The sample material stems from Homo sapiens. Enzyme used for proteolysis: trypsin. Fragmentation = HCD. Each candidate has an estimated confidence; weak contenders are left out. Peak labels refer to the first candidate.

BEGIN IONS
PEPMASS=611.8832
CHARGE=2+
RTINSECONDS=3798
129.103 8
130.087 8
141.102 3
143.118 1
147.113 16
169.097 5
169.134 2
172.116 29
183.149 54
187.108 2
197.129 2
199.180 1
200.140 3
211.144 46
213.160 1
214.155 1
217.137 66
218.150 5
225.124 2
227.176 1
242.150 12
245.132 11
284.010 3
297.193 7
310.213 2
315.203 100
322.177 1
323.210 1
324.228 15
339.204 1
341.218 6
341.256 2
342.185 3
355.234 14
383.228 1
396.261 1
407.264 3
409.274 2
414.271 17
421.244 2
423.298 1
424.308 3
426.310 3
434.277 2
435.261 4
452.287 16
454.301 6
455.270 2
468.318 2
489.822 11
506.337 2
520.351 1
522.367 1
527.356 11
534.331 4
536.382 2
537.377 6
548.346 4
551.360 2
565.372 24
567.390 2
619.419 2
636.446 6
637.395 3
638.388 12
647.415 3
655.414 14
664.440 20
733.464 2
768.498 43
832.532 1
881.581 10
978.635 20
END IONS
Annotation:
| m/z | ion |
|---|---|
| 129.103 | y1-18 |
| 130.087 | y1-17 |
| 141.102 | int(PA-28) |
| 147.113 | y1 |
| 169.097 | int(PA) |
| 169.134 | int(VP-28) |
| 183.149 | int(LP-28) |
| 197.129 | int(VP) |
| 199.180 | int(LL-28) |
| 200.140 | y2-18 |
| 211.144 | int(LP) |
| 213.160 | int(LV) |
| 214.155 | int(LQ-28) |
| 217.137 | a2 |
| 218.150 | y2 |
| 227.176 | int(LL) |
| 242.150 | int(LQ) |
| 245.132 | b2 |
| 297.193 | y3-18 |
| 310.213 | int(LVP) |
| 315.203 | y3 |
| 324.228 | int(LPL) |
| 341.218 | int(QLV) |
| 342.185 | b3 |
| 355.234 | int(LLQ) |
| 396.261 | y4-18 |
| 414.271 | y4 |
| 452.287 | int(PLLQ) |
| 454.301 | int(LQLV) |
| 455.270 | b4 |
| 468.318 | int(LLQL) |
| 489.822 | y9(2+) |
| 527.356 | y5 |
| 565.372 | int(PLLQL) |
| 638.388 | y6-17 |
| 655.414 | y6 |
| 664.440 | int(PLLQLV) |
| 768.498 | y7 |
| 881.581 | y8 |
| 978.635 | y9 |
Top hit: MLPLLQLVPAK
Match probability: 99%
Mods: none | Formula: C58H103N13O13S | Intensity explained: 85% | Protein match: SIGLEC family-like protein 1 (SIGLECL1, Q8N7X8) | Neutral mass: 1221.752 Da | Residues whose order the peaks leave open: M1-L2